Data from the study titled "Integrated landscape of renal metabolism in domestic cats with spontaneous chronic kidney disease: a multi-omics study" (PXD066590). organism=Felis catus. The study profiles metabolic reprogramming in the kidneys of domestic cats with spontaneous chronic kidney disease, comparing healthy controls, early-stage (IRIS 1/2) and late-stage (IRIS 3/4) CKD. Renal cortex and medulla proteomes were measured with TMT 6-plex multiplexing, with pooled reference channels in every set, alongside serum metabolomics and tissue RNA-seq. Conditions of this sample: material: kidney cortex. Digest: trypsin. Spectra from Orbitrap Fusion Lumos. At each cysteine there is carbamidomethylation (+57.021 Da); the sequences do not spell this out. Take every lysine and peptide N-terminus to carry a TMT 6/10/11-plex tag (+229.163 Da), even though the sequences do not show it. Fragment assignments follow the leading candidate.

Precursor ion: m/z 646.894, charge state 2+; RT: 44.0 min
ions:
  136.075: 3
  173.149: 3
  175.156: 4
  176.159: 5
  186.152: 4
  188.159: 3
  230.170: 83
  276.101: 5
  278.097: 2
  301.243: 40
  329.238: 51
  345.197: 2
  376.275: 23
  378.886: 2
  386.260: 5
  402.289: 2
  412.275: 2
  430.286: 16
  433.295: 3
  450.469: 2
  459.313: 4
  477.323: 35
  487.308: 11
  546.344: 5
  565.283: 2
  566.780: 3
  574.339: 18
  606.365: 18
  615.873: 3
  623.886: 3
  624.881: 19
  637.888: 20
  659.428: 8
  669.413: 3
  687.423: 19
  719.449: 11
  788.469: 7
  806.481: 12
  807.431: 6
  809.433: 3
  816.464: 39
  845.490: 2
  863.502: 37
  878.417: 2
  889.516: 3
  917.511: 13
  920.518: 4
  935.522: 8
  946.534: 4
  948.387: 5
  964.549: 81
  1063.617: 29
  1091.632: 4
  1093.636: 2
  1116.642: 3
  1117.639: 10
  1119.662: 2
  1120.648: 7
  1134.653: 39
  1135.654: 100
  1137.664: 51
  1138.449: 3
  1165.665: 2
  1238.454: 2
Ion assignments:
230.170 → whole tag
301.243 → a1
329.238 → b1
376.275 → y1
402.289 → a2
412.275 → b2-18
430.286 → b2
459.313 → a3
477.323 → y2
487.308 → b3
546.344 → a4
574.339 → b4
606.365 → y3
637.888 → precursor-18^2
659.428 → a5
669.413 → b5-18
687.423 → b5
719.449 → y4
788.469 → y5-18
806.481 → y5
816.464 → b6
845.490 → y6-18
863.502 → y6
889.516 → a7
917.511 → b7
946.534 → y7-18
964.549 → y7
Peptide call: VTGSLETK
Reliability: 99%
Close rivals: none in contention
Theoretical neutral mass: 1291.7753 Da; Share of listed intensity explained: 61%; Residues the ladder does not order: none